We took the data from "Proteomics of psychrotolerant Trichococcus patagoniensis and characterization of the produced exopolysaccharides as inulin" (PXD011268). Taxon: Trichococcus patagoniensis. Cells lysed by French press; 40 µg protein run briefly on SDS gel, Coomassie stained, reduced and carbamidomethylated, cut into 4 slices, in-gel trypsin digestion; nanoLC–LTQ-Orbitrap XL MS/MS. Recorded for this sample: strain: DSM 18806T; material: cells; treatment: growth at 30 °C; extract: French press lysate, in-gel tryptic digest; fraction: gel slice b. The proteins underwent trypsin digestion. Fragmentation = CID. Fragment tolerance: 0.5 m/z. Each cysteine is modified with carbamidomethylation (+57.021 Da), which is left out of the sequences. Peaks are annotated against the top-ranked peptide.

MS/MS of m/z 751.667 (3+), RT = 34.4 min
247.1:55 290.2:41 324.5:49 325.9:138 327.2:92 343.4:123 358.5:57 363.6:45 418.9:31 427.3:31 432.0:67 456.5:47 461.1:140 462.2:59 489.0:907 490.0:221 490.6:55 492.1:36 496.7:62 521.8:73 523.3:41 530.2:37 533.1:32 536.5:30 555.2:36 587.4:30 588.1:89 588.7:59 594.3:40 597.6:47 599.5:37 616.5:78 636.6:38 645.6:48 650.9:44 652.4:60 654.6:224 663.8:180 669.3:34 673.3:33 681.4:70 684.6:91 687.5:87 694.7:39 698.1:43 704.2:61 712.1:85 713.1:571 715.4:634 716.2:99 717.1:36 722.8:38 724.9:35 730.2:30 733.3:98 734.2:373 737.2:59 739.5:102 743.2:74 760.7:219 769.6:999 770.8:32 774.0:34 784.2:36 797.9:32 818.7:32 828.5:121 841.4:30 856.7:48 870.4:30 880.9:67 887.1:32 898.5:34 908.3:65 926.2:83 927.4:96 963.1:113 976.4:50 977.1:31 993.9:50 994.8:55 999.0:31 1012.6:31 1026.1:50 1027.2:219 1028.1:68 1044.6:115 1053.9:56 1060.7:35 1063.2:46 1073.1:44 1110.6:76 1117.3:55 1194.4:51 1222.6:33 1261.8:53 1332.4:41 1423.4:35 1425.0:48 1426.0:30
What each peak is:
- 588.1: y11++
- 654.6: b11-H2O++
- 663.8: b11++
- 713.1: b12++
- 715.4: y7
- 716.2: y7 13C
- 734.2: y13++
- 769.6: b13++
- 828.5: y8
- 927.4: y9
Candidates, best first:
  HEADM[Oxidation]EGYETFVIPDDVGGR - high
Modified residues: oxidation on M5 | Molecular formula: C96H141N25O36S | Monoisotopic mass: 2251.9692 Da | Matched intensity: 35% | Measured neutral mass: 2251.979 Da